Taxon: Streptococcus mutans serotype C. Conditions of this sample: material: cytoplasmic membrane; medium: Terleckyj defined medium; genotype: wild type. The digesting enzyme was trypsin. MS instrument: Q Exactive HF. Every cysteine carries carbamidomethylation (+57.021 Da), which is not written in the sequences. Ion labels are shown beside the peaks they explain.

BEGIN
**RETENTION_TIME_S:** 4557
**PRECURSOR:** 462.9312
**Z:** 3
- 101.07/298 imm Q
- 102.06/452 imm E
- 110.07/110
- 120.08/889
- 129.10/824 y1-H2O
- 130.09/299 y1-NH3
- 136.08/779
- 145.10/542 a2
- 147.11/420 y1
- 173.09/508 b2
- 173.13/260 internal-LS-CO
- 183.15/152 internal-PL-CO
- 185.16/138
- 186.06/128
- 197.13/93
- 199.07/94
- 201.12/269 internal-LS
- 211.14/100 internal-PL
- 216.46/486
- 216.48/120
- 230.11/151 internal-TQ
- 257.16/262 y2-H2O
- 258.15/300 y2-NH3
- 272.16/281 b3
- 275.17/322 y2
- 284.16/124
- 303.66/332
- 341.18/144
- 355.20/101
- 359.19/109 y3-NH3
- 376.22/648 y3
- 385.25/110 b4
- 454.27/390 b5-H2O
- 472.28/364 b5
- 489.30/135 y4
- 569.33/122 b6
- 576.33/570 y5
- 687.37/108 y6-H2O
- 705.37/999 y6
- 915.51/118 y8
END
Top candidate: TAVLSPLESLTQK
How sure: firm, 99%
Lower-ranked matches: -
Modifications: none; Chemical formula: C61H107N15O21; Monoisotopic mass: 1385.7766 Da; Error: -3.5 ppm; Matched intensity: 72%; Protein match: Zinc ABC transporter substrate-binding protein AdcA (IGS65_001820, A0AAX1K462); Position in protein: 275-287